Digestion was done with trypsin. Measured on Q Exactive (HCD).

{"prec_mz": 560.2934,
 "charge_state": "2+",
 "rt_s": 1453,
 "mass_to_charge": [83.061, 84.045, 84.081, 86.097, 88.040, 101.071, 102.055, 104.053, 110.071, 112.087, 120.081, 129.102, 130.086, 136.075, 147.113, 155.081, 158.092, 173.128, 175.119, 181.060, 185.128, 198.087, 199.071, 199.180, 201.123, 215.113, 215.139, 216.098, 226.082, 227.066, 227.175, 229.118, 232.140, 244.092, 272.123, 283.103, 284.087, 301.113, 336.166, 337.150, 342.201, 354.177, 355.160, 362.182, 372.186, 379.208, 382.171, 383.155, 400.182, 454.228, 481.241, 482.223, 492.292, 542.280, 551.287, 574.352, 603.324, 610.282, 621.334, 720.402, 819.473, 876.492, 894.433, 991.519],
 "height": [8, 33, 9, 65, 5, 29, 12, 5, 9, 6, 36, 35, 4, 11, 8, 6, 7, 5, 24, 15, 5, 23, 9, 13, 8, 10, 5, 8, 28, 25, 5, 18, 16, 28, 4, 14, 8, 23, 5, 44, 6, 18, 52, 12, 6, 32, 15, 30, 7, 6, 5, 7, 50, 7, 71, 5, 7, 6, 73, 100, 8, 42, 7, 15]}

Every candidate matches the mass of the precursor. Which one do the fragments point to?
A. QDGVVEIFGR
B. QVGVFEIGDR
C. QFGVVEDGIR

A, that is, QDGVVEIFGR.

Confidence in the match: 99%
Assigned peaks: imm(E-H2O) (84.05), imm(L/I) (86.10), imm(D) (88.04), a1 (101.07), imm(E) (102.06), imm(R-NH3) (112.09), imm(F) (120.08), y1-NH3 (158.09), y1 (175.12), int(VE-CO) (201.12), y2-NH3 (215.11), a2 (216.10), b2-H2O (226.08), b2-NH3 (227.07), int(VE) (229.12), y2 (232.14), b2 (244.09), int(DGV) (272.12), b3-H2O (283.10), b3-NH3 (284.09), b3 (301.11), int(VEI) (342.20), y3-NH3 (362.18), a4 (372.19), y3 (379.21), b4-H2O (382.17), b4-NH3 (383.16), b4 (400.18), b5-H2O (481.24), b5-NH3 (482.22), y4 (492.29), precursor-H2O++ (551.29), y5-H2O (603.32), b6-H2O (610.28), y5 (621.33), y6 (720.40), y7 (819.47), y8 (876.49), y9 (991.52)